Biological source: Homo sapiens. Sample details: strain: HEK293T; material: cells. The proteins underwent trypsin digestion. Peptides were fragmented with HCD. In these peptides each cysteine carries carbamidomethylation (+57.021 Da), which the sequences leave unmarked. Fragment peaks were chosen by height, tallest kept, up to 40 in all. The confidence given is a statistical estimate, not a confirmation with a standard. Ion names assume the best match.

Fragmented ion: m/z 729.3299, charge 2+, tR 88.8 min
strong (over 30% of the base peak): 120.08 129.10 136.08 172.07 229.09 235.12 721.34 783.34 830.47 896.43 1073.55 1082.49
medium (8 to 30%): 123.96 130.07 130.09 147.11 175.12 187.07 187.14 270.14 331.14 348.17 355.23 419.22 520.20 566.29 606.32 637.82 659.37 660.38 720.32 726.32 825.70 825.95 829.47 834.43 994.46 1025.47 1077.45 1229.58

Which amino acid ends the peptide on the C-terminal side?
K = lysine.

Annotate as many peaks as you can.
- y1, 147.11
- y5, 419.22
- y6, 566.29
- y7, 726.32
- y8, 783.34
- y9, 896.43
- y10, 1025.47
- y11, 1082.49
- b2, 172.07
- b3, 229.09
- y1-H2O, 129.10
- y1-NH3, 130.09
- precursor-H2O++, 720.32
- internal GE, 187.07
- internal LGC, 331.14
- imm. F, 120.08

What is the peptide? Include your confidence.
* NGGFGELGCFGGSAK (prob. 99%)

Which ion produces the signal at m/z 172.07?
For m/z 172.07, the assignment is b2: the first 2 residues (NG), charge 1+.

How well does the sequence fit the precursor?
The m/z should be 729.3275 in theory, so the error is +3.2 ppm.